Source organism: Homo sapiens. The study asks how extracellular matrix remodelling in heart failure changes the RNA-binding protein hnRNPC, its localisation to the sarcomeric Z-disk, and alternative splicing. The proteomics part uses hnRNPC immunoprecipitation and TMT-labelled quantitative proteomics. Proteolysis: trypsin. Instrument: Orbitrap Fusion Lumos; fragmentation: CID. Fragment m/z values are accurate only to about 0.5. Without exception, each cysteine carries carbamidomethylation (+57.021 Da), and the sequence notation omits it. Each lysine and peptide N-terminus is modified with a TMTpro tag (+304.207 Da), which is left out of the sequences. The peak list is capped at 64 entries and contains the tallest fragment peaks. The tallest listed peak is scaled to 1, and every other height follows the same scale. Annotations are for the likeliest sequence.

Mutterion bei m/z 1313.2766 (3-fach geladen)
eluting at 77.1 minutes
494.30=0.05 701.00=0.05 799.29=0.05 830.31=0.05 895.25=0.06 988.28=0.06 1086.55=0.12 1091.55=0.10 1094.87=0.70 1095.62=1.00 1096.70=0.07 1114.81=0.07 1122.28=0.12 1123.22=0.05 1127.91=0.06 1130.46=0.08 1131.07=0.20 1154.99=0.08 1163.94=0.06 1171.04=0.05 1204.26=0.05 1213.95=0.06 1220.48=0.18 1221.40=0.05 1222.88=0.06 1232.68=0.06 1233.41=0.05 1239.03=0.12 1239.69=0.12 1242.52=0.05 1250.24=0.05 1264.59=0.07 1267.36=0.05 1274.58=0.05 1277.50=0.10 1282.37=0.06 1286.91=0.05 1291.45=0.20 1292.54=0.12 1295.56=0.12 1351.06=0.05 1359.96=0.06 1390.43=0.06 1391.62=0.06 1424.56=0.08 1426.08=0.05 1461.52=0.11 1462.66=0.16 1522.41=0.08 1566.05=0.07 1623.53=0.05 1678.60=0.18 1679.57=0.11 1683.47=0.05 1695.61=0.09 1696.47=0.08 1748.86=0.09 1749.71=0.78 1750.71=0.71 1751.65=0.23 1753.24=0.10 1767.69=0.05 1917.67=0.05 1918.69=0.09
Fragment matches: {"y7": 830.31, "b5": 895.25, "y9": 988.28, "b7": 1091.55, "y21^2+": 1094.87, "b19^2+": 1122.28, "y22^2+": 1130.46, "b8": 1220.48, "b8 13C": 1221.40, "b21^2+ or y24^2+": 1239.03, "b22^2+": 1274.58, "b9": 1277.50, "y12": 1291.45, "y12 13C": 1292.54, "y13": 1390.43, "y13 13C": 1391.62, "y28^2+": 1424.56, "y14": 1461.52, "b11": 1462.66, "y30^2+": 1522.41, "b13 or y16-NH3": 1678.60, "y16": 1695.61, "y16 13C": 1696.47, "b14": 1749.71, "b14 13C": 1750.71, "y34^2+": 1753.24}
Peptide candidates: {"ECVDSPVEGGQSEAPPSLVSFAVSSEGTEQGEDPR": "firm, 99%"}
Modifications: only the fixed ones; Precursor mass error: -1.3 ppm; Backbone bonds with an ion: 14 of 34; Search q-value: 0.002; Source protein: Synaptopodin-2 (SYNPO2, Q9UMS6); Location: 306-340; Measured neutral mass: 3936.808 Da; Order taken from the database: C2-S5, P6-V7, G10-Q11, S12-E13, P15-V19, S20-F21, S24-E26, G27-T28, E29-R35